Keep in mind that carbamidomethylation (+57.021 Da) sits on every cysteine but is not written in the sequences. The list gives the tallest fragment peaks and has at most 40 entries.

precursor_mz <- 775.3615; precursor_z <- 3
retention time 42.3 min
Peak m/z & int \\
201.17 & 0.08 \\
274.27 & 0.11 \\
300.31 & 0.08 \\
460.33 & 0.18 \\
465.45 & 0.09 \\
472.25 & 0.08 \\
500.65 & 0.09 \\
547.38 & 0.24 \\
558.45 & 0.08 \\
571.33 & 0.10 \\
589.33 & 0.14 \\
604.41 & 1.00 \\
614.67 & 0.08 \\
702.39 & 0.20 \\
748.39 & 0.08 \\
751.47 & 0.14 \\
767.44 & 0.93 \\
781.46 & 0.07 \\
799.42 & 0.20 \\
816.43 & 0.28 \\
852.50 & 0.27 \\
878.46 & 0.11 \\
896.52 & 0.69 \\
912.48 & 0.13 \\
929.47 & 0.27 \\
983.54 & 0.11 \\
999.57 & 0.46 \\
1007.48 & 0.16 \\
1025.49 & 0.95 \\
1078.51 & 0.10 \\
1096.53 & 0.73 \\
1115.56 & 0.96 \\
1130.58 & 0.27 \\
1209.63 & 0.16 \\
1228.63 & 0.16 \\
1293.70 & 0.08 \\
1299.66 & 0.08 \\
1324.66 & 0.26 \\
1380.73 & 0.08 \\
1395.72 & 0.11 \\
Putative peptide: MGADDVLNLADLAEEYGSGEVR
ID confidence: 99%
Molecular formula: C97H154N26O38S
Calculated monoisotopic mass: 2323.0638 Da
Error: -0.5 ppm
Cleavages seen: 14 of 21
Fragment matches:
| m/z | ion |
|---|---|
| 274.27 | y2 |
| 460.33 | y4 |
| 547.38 | y5 |
| 604.41 | y6 |
| 767.44 | y7 |
| 896.52 | y8 |
| 1025.49 | y9 |
| 1096.53 | y10 |
| 1209.63 | y11 |
| 1324.66 | y12 |
| 1395.72 | y13 |
| 589.33 | b6 |
| 702.39 | b7 |
| 816.43 | b8 |
| 929.47 | b9 |
| 465.45 | b9^2 |
| 1115.56 | b11 |
| 558.45 | b11^2 |
| 1228.63 | b12 |
| 614.67 | b12^2 |
| 1299.66 | b13 |
| 878.46 | y8-H2O |
| 1007.48 | y9-H2O |
| 1078.51 | y10-H2O |
| 472.25 | b5-H2O |
| 571.33 | b6-H2O |
| 799.42 | b8-NH3 |
| 912.48 | b9-NH3 |
| 983.54 | b10-NH3 |

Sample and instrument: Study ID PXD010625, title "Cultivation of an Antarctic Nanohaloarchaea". Experimental condition: run type: fraction series; organism: Candidatus Nanohaloarchaeum antarcticus with Halorubrum lacusprofundi (enrichment co-culture); material: cells (whole cell protein extract); extract: SDS-PAGE gel slice, in-gel trypsin digest; fraction: gel slice 52-95 kDa. The peptides come from proteins digested with trypsin. The mass spectrometer was Orbitrap Fusion Lumos. Expect fragment mass errors of up to 0.5 m/z.